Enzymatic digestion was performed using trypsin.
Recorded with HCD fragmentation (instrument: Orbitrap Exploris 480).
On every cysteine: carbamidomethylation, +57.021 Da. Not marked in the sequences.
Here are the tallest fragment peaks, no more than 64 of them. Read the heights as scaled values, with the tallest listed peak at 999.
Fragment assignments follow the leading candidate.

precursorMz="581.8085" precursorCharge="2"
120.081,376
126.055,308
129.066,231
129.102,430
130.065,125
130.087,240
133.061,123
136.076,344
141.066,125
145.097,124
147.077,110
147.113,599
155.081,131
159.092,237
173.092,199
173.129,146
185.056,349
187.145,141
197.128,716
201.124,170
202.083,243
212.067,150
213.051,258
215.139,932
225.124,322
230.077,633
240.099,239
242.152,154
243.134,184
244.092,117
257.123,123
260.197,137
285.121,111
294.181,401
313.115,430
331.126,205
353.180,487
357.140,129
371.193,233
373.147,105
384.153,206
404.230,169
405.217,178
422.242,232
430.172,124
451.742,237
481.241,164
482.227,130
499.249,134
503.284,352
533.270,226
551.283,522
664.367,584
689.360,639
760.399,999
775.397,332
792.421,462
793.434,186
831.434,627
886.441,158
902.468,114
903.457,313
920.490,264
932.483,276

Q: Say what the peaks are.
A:
a2+	215.139
y1+	147.113
y5+	664.367
y4+	551.283
b3-H2O+	353.180
y6+	792.421
y1-H2O+	129.102
y2+	294.181
Imm-F	120.081
y6-NH3+	775.397
b2-H2O+	225.124
y7-NH3+	903.457
y7+	920.490
y1-NH3+	130.087
y7-H2O++	451.742
b3+	371.193
y3+	422.242
y4-H2O+	533.270
b2+	243.134
y3-NH3+	405.217
y3-H2O+	404.230
b4-H2O+	481.241
LQ internal	242.152
b4+	499.249
b4-NH3+	482.227
QQ internal	257.123
y7-H2O+	902.468

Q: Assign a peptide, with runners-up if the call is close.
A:
1. ELQQLEQFK - very strong

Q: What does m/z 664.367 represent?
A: The signal at m/z 664.367 is annotated y5+: the last 5 residues (LEQFK), charge 1+.